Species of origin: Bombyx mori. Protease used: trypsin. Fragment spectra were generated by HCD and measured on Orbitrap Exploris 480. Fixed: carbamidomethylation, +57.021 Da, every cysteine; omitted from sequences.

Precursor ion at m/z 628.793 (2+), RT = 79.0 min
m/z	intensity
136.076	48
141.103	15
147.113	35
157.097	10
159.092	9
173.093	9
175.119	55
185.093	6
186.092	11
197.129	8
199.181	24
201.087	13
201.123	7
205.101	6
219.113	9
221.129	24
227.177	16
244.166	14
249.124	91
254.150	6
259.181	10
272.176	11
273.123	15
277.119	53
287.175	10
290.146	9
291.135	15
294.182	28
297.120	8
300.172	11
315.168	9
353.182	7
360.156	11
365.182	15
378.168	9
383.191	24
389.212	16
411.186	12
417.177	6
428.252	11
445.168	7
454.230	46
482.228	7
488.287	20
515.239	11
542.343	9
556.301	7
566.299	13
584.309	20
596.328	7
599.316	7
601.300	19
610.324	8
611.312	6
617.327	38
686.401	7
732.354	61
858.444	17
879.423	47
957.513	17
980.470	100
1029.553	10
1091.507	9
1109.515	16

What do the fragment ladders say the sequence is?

The precursor sits at m/z 628.793 with charge 2+, so the neutral mass is 1255.571 Da.

Starting from water plus a proton (19.018), the y series reads from the C-terminus:
y1 175.119: +156.101 = R
y2 290.146: +115.027 = D
y3 389.212: +99.066 = V
y4 488.287: +99.075 = V
y5 617.327: +129.040 = E
y6 732.354: +115.027 = D
y7 879.423: +147.069 = F
y8 980.470: +101.047 = T
y9 1109.515: +129.045 = E
How far from the last y ion to MH+? 147.06 = F

For the b series, read from the N-terminus and start from a proton (1.007):
b2 277.119: +276.112 = a gap, perhaps E + F
b3 378.168: +101.049 = T

The peptide FETFDEVVDR is the match, with a theoretical mass of 1255.572 Da.

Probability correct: 99%
Fragment assignments: 175.119 (y1), 249.124 (a2), 273.123 (y2-NH3), 277.119 (b2), 290.146 (y2), 360.156 (b3-H2O), 378.168 (b3), 389.212 (y3), 482.228 (y8-NH3^2), 488.287 (y4), 599.316 (y5-H2O), 617.327 (y5), 732.354 (y6), 879.423 (y7), 980.470 (y8), 1091.507 (y9-H2O), 1109.515 (y9)